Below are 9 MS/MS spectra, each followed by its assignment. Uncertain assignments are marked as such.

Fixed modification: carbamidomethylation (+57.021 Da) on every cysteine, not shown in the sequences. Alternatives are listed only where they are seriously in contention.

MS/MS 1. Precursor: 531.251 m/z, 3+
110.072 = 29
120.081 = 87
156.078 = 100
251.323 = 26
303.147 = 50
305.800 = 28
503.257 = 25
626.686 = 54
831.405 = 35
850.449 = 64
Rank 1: FLRPSDDEELSFH
Match probability: 90%
Other contenders: -
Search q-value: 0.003 | Observed mass: 1590.731 Da | Order not shown by the fragments: F1-D7, L10-S11
Fragment matches:
| m/z | ion |
|---|---|
| 110.072 | immonium H |
| 120.081 | immonium F |
| 156.078 | y1 |
| 303.147 | y2 |
| 503.257 | y4 |
| 831.405 | b7 |

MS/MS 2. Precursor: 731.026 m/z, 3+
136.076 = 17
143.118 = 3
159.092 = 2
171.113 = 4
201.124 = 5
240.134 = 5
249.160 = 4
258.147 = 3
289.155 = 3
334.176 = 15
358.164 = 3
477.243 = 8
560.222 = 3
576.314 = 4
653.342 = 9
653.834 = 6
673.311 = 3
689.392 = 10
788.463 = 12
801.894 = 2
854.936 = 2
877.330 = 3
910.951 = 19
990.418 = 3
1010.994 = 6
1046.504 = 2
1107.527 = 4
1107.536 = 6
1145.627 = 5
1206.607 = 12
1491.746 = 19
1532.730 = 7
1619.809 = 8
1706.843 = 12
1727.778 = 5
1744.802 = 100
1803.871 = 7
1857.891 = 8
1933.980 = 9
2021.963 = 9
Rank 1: no peptide assigned
Observed mass: 2190.056 Da

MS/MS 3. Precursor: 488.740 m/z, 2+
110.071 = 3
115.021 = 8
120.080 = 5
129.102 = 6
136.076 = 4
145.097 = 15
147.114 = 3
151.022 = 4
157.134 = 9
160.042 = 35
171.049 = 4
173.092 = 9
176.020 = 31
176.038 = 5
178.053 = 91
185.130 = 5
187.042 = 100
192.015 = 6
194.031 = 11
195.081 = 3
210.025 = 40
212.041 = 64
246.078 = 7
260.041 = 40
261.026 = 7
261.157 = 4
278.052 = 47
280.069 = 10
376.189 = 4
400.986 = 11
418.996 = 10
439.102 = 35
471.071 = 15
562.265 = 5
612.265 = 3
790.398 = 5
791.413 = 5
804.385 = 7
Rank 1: TAELWDNK
Match probability: 80%
Other contenders: anything else, probability 20%
Observed mass: 975.465 Da
Fragment matches:
| m/z | ion |
|---|---|
| 129.102 | y1-18 |
| 145.097 | a2 |
| 147.114 | y1 |
| 173.092 | b2 |
| 261.157 | y2 |
| 376.189 | y3 |
| 562.265 | y4 |
| 804.385 | y6 |

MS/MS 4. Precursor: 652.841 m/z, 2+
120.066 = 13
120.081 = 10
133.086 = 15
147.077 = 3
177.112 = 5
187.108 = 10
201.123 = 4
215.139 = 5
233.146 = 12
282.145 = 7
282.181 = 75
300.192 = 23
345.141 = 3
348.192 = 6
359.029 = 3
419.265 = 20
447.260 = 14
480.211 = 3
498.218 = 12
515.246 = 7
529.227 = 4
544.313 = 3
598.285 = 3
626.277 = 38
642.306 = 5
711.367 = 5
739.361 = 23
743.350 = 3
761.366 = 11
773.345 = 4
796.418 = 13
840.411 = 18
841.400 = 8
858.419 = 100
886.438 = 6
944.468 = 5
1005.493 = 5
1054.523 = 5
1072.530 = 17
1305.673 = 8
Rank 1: VVTDTWLEAGTI
Match probability: 45%
Other contenders: anything else, probability 55%
Observed mass: 1303.667 Da
Fragment matches:
| m/z | ion |
|---|---|
| 215.139 | y2-18 |
| 233.146 | y2 |
| 282.181 | b3-18 |
| 300.192 | b3 |
| 944.468 | b8 |
| 1005.493 | y9 |
| 1054.523 | b10-18 |
| 1072.530 | b10 |

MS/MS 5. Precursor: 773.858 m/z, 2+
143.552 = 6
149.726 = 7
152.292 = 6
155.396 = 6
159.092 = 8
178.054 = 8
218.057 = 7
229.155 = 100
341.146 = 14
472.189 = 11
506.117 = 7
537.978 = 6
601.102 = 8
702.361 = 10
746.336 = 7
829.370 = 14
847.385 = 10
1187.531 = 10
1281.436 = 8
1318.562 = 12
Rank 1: YPDEQLTPENMPL
Match probability: 90%
Other contenders: -
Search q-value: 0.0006 | Observed mass: 1545.701 Da | Order not shown by the fragments: Y1-L6, P8-N10, P12-L13
Fragment matches:
| m/z | ion |
|---|---|
| 229.155 | y2 |
| 341.146 | PEN internal |
| 472.189 | PENM internal |
| 746.336 | b6 |
| 829.370 | b7-18 |
| 847.385 | b7 |
| 1187.531 | b10 |
| 1318.562 | b11 |

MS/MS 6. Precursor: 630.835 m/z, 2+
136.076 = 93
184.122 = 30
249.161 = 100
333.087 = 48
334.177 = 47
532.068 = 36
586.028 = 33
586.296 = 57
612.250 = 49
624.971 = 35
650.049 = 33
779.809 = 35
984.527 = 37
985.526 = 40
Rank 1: LYGLLDPSVFH
Match probability: 65%
Other contenders: anything else, probability 35%
Observed mass: 1259.655 Da
Fragment matches:
| m/z | ion |
|---|---|
| 136.076 | immonium Y |
| 249.161 | a2 |
| 334.177 | b3 |
| 586.296 | y5 |
| 984.527 | y9 |
| 985.526 | y9 iso1 |

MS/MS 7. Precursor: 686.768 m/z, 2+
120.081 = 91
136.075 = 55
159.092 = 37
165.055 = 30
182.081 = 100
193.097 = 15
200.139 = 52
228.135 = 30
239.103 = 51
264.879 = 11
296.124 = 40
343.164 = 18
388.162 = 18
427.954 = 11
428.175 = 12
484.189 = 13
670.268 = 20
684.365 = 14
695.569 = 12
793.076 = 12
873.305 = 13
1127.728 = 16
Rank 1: NSWGEEWGMGGY
Match probability: 99%
Other contenders: -
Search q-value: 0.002 | Observed mass: 1371.521 Da | Order not shown by the fragments: N1-W3, G4-E6, G8-M9
Fragment matches:
| m/z | ion |
|---|---|
| 136.075 | immonium Y |
| 159.092 | immonium W |
| 182.081 | y1 |
| 239.103 | y2 |
| 296.124 | y3 |
| 388.162 | b3 |
| 484.189 | y5 |
| 670.268 | y6 |

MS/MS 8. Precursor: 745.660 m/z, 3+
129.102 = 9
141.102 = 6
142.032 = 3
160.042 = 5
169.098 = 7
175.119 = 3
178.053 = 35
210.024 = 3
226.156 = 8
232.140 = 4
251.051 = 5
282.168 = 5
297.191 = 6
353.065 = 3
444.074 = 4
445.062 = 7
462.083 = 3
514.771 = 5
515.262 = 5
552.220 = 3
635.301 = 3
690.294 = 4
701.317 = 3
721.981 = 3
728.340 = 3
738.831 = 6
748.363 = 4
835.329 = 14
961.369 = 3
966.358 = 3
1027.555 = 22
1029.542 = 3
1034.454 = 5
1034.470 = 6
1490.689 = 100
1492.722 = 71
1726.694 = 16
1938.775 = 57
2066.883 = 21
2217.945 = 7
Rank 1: APKPDGPGGGPGGSHMGGNYGDD(-h2o)R
Match probability: 20%
Other contenders: APKPDGPGGGPGGSHMGGNYGD(-h2o)DR, probability 20%; anything else, probability 60%
Observed mass: 2233.958 Da
Fragment matches for the leading candidate:
| m/z | ion |
|---|---|
| 141.102 | a2 |
| 169.098 | b2 |
| 175.119 | y1 |
| 297.191 | b3 |
| 552.220 | y10^2+ |
| 635.301 | b15^2+ |
| 721.981 | y23^3+ |
| 835.329 | y8 |
| 961.369 | y21-17^2+ |
| 966.358 | y9 |
| 1726.694 | y19 |
| 1938.775 | y21 |
| 2066.883 | y22 |

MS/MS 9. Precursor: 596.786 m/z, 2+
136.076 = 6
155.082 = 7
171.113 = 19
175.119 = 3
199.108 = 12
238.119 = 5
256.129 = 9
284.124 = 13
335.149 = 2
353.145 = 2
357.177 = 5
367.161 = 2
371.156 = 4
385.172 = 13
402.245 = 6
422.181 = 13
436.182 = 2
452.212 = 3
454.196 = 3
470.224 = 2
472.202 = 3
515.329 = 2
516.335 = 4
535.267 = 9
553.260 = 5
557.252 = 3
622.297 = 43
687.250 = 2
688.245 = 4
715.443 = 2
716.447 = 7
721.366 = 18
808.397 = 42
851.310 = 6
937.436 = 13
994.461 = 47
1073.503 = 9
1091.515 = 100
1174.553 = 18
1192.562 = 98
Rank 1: TPGESVSISCR
Match probability: 99%
Other contenders: -
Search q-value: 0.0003 | Observed mass: 1191.557 Da | Order not shown by the fragments: none
Fragment matches:
| m/z | ion |
|---|---|
| 155.082 | PG internal |
| 171.113 | a2 |
| 175.119 | y1 |
| 199.108 | b2 |
| 238.119 | b3-18 |
| 256.129 | b3 |
| 284.124 | PGE internal |
| 335.149 | y2 |
| 357.177 | a4 |
| 367.161 | b4-18 |
| 371.156 | PGES internal |
| 385.172 | b4 |
| 422.181 | y3 |
| 454.196 | b5-18 |
| 470.224 | PGESV internal |
| 472.202 | b5 |
| 535.267 | y4 |
| 553.260 | b6-18 |
| 557.252 | PGESVS internal |
| 622.297 | y5 |
| 721.366 | y6 |
| 808.397 | y7 |
| 937.436 | y8 |
| 994.461 | y9 |
| 1073.503 | y10-18 |
| 1091.515 | y10 |
| 1192.562 | precursor |

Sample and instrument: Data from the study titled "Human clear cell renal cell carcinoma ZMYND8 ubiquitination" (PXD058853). Biological source: Homo sapiens. Proteins were subjected to digestion with trypsin. For these measurements the instrument was LTQ Orbitrap Elite. Note that fragments of known charge are reported as if singly charged.